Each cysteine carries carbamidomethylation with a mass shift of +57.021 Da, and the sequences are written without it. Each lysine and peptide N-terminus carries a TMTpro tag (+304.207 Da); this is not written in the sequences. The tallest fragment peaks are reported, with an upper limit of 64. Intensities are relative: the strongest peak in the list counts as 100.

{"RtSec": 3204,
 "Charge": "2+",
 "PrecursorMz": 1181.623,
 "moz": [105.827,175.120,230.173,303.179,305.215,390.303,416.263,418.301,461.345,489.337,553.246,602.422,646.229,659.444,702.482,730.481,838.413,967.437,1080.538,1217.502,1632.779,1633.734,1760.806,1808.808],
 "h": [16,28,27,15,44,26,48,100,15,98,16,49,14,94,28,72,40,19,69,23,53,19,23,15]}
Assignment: LAIGAPPGWDLEGYSDIQR (prob. 99%)
Modifications: only the fixed ones
Chemical formula: C101[13C]7H165N25[15N]2O32
Theoretical neutral mass: 2361.2290 Da
Measured neutral mass: 2361.231 Da
Stretches of unproven order: P6-D10, L11-E12, G13-D16
Fragment ions: y_1 (175.120), y_2 (303.179), y_3 (416.263), y_7 (838.413), y_9 (1080.538), y_14 (1632.779), b_1 (418.301), b_2 (489.337), b_3 (602.422), b_4 (659.444), b_5 (730.481), a_1 (390.303), a_2 (461.345), a_5 (702.482), int(PPGWD) (553.246), tag ion (305.215)

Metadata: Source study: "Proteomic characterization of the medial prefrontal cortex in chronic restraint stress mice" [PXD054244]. The specimen is from Mus musculus. Sample conditions: material: medial prefrontal cortex. The protein sample was treated with trypsin for digestion. MS/MS acquired on Orbitrap Fusion Lumos.